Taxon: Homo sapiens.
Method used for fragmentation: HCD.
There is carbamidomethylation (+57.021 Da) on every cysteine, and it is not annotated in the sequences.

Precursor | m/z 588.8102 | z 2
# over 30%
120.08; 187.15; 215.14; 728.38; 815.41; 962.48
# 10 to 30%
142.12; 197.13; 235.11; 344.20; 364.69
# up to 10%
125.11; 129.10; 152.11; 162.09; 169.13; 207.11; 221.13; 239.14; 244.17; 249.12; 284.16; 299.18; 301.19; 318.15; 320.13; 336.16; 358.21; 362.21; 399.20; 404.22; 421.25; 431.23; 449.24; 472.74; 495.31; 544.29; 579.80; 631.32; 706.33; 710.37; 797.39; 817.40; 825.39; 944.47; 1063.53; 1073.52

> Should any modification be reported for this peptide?
No modification to report.

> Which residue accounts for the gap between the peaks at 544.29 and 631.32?
Peak-to-peak difference 87.03; matches serine (S), residue mass 87.03.

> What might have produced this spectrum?
LTFSPSWGGPK
Estimated confidence: 99%
Other possibilities: -

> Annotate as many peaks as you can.
120.08 [immonium F], 129.10 [y1-H2O], 187.15 [a2], 197.13 [b2-H2O], 207.11 [int FS-CO], 215.14 [b2], 221.13 [int TF-CO], 235.11 [int FS], 244.17 [y2], 249.12 [int TF], 284.16 [y3-NH3], 301.19 [y3], 318.15 [int TFS-H2O], 336.16 [int TFS], 344.20 [b3-H2O], 358.21 [y4], 362.21 [b3], 364.69 [y7²⁺], 399.20 [y8-H2O²⁺], 421.25 [a4], 431.23 [b4-H2O], 449.24 [b4], 472.74 [y9-H2O²⁺], 544.29 [y5], 579.80 [parent-H2O²⁺], 631.32 [y6], 710.37 [y7-H2O], 728.38 [y7], 815.41 [y8], 944.47 [y9-H2O], 962.48 [y9], 1063.53 [y10]

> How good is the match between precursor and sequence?
The m/z should be 588.8060 in theory, so the error is +7.1 ppm.

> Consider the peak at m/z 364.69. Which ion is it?
m/z 364.69 is due to y7²⁺, that is, the last 7 residues (PSWGGPK), charge 2+.

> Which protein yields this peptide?
Transcription factor 19 (TCF19, Q9Y242), residues 190 to 200.

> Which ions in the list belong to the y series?
y2, y3, y4, y5, y6, y7, y8, y9 and y10.